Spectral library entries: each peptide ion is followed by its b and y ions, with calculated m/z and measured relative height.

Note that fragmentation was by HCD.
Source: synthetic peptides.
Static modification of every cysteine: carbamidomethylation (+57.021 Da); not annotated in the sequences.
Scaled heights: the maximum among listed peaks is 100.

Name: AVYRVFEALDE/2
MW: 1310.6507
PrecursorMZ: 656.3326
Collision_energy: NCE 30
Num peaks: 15
148.060 35 y1
171.113 12 b2
263.087 100 y2
376.171 9 y3
433.232 8 b7++
447.209 6 y4
468.751 8 b8++
490.277 12 b4
589.346 11 b5
736.414 20 b6
865.457 56 b7
936.494 84 b8
1049.578 75 b9
1141.552 9 y9
1164.605 31 b10

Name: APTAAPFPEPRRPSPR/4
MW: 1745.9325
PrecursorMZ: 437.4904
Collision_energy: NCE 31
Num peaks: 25
169.097 15 b2
175.119 8 y1
270.145 8 b3
272.172 3 y2
289.175 14 y7+++
341.182 6 b4
359.204 2 y3
364.540 7 y9+++
412.219 3 b5
433.259 22 y7++
445.914 100 y11+++
456.257 6 y4
469.593 52 y12+++
493.272 36 y13+++
509.272 2 b6
526.955 48 y14+++
546.307 42 y9++
559.306 4 y15+++
619.841 15 y10++
668.368 70 y11++
694.875 1 b13++
703.886 18 y12++
739.405 10 y13++
789.929 4 y14++
865.511 1 y7

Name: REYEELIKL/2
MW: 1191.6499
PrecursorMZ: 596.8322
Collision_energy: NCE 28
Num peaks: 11
132.102 1 y1
260.197 38 y2
354.153 1 b5++
373.281 3 y3
410.695 2 b6++
486.365 1 y4
578.257 3 b4
707.299 21 b5
820.384 47 b6
933.468 100 b7
1061.563 3 b8

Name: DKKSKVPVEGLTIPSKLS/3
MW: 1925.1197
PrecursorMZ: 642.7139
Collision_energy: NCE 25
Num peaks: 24
106.050 9 y1
219.134 14 y2
244.129 14 b2
266.160 6 y5++
347.229 3 y3
372.224 3 b3
441.774 14 b8++
506.295 26 b9++
531.314 100 y5
534.806 9 b10++
591.348 49 b11++
620.861 14 y12++
641.872 46 b12++
644.398 20 y6
686.420 11 b6
698.414 89 b13++
745.445 29 y7
746.940 3 b14++
777.959 9 y15++
790.456 14 b15++
842.006 20 y16++
854.504 20 b16++
915.551 9 y9
1044.594 6 y10

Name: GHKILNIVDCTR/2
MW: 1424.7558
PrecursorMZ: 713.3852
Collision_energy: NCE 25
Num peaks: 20
175.119 5 y1
195.088 82 b2
276.167 2 y2
323.183 51 b3
436.197 30 y3
436.267 73 b4
549.351 42 b5
551.224 19 y4
616.345 85 y10++
650.293 38 y5
663.394 11 b6
684.874 20 y11++
763.377 20 y6
776.478 20 b7
875.546 12 b8
877.420 67 y7
990.504 100 y8
1103.588 98 y9
1231.683 46 y10
1251.651 2 b11

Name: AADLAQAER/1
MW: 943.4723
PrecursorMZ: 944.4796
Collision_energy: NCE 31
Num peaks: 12
175.119 34 y1
258.108 8 b3
304.162 2 y2
371.193 8 b4
375.199 5 y3
442.230 12 b5
570.288 6 b6
574.294 5 y5
641.325 7 b7
687.378 100 y6
770.368 3 b8
802.405 6 y7

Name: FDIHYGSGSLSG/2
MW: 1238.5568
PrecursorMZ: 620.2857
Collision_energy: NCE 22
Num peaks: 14
163.071 100 y2
263.103 8 b2
276.155 12 y3
482.712 9 b9++
513.246 6 b4
539.254 24 b10++
582.770 94 b11++
676.309 7 b5
727.326 9 y8
820.362 7 b7
864.385 6 y9
877.384 9 b8
964.416 64 b9
1077.500 99 b10

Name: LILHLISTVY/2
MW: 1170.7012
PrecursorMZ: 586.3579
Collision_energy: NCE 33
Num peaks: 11
182.081 100 y1
227.175 8 b2
281.150 16 y2
352.247 2 b6++
477.318 38 b4
590.402 68 b5
703.487 60 b6
790.519 16 b7
891.566 18 b8
945.540 2 y8
990.635 5 b9

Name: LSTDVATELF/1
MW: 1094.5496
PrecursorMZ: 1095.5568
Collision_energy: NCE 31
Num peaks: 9
166.086 16 y1
201.123 31 b2
279.170 27 y2
417.198 100 b4
516.266 52 b5
587.304 29 b6
688.351 16 b7
817.394 41 b8
930.478 10 b9

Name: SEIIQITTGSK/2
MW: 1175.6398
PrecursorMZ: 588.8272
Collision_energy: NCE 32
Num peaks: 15
147.113 6 y1
217.082 100 b2
234.145 4 y2
291.166 10 y3
330.166 45 b3
367.706 1 y7++
392.214 18 y4
424.248 3 y8++
443.250 5 b4
493.262 35 y5
571.309 2 b5
606.346 38 y6
734.404 69 y7
847.488 73 y8
960.572 30 y9

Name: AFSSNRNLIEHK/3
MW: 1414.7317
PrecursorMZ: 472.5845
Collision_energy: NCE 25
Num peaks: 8
147.113 2 y1
219.113 9 b2
284.172 4 y2
413.214 2 y3
512.288 2 y8++
555.804 9 y9++
599.320 100 y10++
672.855 13 y11++